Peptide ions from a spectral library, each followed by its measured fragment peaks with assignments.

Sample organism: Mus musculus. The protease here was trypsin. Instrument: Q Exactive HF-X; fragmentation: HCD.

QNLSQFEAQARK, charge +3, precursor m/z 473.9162
120.081 90 = Imm-F
129.102 48 = y1-H2O
155.118 48
157.133 40
172.108 35
185.128 100
200.103 18
203.121 56
216.098 18
231.115 16
248.161 20
294.671 17
332.651 38
352.686 16
373.209 15
373.709 27
385.713 15
398.705 15
404.251 29
425.226 14 = y7++
452.215 11
464.252 31
480.748 14 = y8-NH3++
502.309 16 = y4
518.271 17
532.776 14 = y9++
573.347 34 = y5
583.285 14
588.337 15
600.299 46
613.313 14
614.314 23
664.297 92
702.389 24 = y6
718.387 55
744.405 12
745.408 29
746.411 53
797.390 15
818.482 4
831.422 7
832.437 4 = y7-NH3
834.400 4
849.443 30 = y7
977.503 4 = y8
1065.534 2
Conf.: very strong, 99%

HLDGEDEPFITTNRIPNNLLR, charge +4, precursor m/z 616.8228
170.060 4
173.129 8
175.119 10 = y1
186.124 6
187.144 12
199.181 4
212.103 9 = b4++
215.140 10
217.134 10
245.129 7
251.151 7 = b2
260.197 7
333.149 8
340.198 21
357.176 9
367.659 23
376.665 21
433.206 10
469.168 13
473.272 10
483.775 10
486.304 58
487.315 11
552.239 6 = b5
555.331 4 = y9++
557.333 3
582.250 17
598.354 5
633.373 25
656.379 47 = y11++
667.269 15 = b6
712.921 35 = y12++
752.320 51
770.331 41
786.456 19 = y13++
796.309 29 = b7
834.982 16 = y14++
853.457 100
865.405 26
883.416 36
906.433 5
947.444 4
966.541 34
996.501 4
1019.524 6
1040.434 8 = b9
1053.520 11
1079.629 4
1166.661 3
1167.649 3
1195.551 2
1216.583 2
1267.699 1
1363.653 1
1399.642 2
Conf.: very strong, 99%

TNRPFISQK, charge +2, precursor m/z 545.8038
84.045 19 = Imm-Q-NH3
84.081 44 = Imm-K-NH3
84.087 2
86.097 41 = Imm-L/I
87.056 2 = Imm-N
101.071 25 = Imm-Q
102.055 22
129.102 100 = y1-H2O
130.087 35 = y1-NH3
147.113 63 = y1
175.119 42
216.098 15 = b2
218.150 9
240.134 13
258.145 24 = y2-NH3
266.148 26
289.187 12
311.135 14
327.166 8
329.144 8
362.204 25 = y3
363.201 8
372.199 18 = b3
408.726 4 = b7++
416.263 4
432.245 5
434.235 10
476.741 5
486.208 10
531.288 42
537.294 22 = p-NH3++
615.325 5
616.318 19 = b5
658.367 5
676.310 6
686.355 9
701.410 20 = a6
719.408 8 = y6
729.405 24 = b6
788.448 7
798.425 12 = b7-H2O
802.423 3
808.472 3
816.436 19 = b7
848.440 4
878.449 3
916.500 9 = a8
944.494 16 = b8
962.506 4
1013.450 3
Conf.: very strong, 99%